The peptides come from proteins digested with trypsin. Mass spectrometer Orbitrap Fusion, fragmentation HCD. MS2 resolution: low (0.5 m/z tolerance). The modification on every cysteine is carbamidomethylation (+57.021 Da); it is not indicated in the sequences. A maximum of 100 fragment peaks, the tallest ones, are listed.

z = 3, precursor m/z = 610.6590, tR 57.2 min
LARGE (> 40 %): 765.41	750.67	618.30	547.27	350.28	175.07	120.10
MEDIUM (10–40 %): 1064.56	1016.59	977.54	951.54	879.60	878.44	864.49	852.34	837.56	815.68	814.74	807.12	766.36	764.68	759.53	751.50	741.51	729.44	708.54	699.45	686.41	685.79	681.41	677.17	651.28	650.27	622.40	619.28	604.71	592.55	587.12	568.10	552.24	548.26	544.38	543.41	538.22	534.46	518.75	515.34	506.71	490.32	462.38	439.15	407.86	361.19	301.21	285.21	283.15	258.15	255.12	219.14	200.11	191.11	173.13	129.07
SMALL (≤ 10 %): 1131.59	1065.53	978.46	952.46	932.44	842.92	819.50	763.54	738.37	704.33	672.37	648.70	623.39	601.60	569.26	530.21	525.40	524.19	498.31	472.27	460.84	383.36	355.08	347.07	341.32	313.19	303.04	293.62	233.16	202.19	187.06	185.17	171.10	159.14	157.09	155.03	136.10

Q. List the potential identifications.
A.
  AGAIFGIDRDDLAPSRR	0.99

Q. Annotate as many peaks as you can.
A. 120.10 -> immonium F | 129.07 -> b2 | 175.07 -> y1 | 200.11 -> b3 | 258.15 -> y4++ | 293.62 -> y5++ | 313.19 -> b4 | 350.28 -> y6++ | 407.86 -> y7++ | 498.31 -> y4-NH3 | 515.34 -> y4 | 543.41 -> y9++ | 681.41 -> y6-H2O | 685.79 -> y12++ | 699.45 -> y6 | 741.51 -> b15-H2O++ | 750.67 -> b15++ | 759.53 -> y13++ | 819.50 -> b16-H2O++ | 1016.59 -> b10 | 1131.59 -> b11

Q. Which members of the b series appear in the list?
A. b2, b3, b4, b10, b11 and b15.

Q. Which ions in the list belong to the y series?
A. y1, y4, y5, y6, y7, y9, y12 and y13.